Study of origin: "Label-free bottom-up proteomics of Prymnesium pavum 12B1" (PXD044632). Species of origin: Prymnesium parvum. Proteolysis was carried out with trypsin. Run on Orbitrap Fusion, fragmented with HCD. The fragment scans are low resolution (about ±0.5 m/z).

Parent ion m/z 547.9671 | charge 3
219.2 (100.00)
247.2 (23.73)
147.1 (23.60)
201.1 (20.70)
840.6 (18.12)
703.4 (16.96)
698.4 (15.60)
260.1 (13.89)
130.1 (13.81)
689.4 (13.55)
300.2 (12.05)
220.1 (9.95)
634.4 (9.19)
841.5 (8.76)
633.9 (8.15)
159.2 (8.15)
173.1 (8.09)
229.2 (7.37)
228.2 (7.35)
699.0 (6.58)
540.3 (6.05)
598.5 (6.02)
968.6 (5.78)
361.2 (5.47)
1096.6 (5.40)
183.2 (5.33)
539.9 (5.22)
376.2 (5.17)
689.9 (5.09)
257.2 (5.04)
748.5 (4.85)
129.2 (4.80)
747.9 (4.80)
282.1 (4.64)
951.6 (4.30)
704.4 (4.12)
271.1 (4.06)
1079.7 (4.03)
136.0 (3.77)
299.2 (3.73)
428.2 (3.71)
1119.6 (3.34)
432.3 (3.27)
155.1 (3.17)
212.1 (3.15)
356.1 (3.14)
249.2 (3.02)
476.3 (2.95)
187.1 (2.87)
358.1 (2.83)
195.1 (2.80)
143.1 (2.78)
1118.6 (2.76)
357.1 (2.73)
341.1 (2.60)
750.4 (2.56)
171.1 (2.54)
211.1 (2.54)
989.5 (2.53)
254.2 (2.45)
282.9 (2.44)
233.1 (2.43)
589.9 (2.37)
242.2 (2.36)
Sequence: FVEAVQQHGLTATLK - 0.99
Formula: C74H120N20O22
Theoretical neutral mass: 1640.8886 Da
Precursor mass error: -5.6 ppm
Matched intensity: 60%
Bonds covered: 12 of 14
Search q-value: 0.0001
Measured neutral mass: 1640.879 Da
Order not fixed by the main ion series: G9-T11
Explained peaks:
219.2,a(2)
247.2,b(2)
147.1,y(1)
840.6,y(8)
703.4,y(7)
698.4,y(13)++
260.1,y(2)
130.1,y(1)-NH3
689.4,y(13)-H2O++
841.5,y(8) M+1
633.9,y(12)++
229.2,b(2)-H2O
598.5,y(11)++
968.6,y(9)
361.2,y(3)
1096.6,y(10)
376.2,b(3)
747.9,y(14)++
704.4,y(7) M+1
432.3,y(4)
358.1,b(3)-H2O